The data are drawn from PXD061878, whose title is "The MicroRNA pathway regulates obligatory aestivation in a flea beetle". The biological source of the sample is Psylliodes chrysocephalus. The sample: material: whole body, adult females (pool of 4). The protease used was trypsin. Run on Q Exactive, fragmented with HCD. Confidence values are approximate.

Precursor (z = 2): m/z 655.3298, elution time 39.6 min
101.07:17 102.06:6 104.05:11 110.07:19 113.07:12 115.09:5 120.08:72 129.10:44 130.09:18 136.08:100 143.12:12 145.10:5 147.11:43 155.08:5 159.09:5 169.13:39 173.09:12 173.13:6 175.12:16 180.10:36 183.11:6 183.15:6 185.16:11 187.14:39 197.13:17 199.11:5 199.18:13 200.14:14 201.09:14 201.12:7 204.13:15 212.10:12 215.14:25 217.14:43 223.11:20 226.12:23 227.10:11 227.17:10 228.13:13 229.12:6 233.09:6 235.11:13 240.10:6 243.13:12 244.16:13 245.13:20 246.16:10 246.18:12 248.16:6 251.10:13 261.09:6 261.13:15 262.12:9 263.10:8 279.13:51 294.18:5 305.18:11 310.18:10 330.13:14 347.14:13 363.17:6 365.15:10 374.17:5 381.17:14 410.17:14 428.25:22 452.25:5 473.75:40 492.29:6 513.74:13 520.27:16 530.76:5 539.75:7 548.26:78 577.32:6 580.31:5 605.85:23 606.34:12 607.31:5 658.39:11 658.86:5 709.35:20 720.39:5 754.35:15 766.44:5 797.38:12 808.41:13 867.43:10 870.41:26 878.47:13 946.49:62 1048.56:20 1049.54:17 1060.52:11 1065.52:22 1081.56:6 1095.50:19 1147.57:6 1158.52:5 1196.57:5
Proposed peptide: LMEQVEQFTGK
Reliability: 99%
Other contenders: none
Mods: none | Calculated mass: 1308.6384 Da | Error: +5.1 ppm | Intensity explained: 23% | Cleavages seen: 10 of 10 | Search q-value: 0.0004 | From protein: BAG domain-containing protein (PSYICH_LOCUS7888, A0A9P0GF97) | Organism: Psylliodes chrysocephalus | Measured neutral mass: 1308.645 Da | Order taken from the database: none
Marked peaks: 101.07 -> Q immonium | 102.06 -> E immonium | 104.05 -> M immonium | 120.08 -> F immonium | 129.10 -> y1-H2O | 130.09 -> y1-NH3 | 147.11 -> y1 | 204.13 -> y2 | 217.14 -> a2 | 245.13 -> b2 | 305.18 -> y3 | 374.17 -> b3 | 452.25 -> y4 | 580.31 -> y5 | 709.35 -> y6 | 808.41 -> y7 | 1065.52 -> y9 | 1196.57 -> y10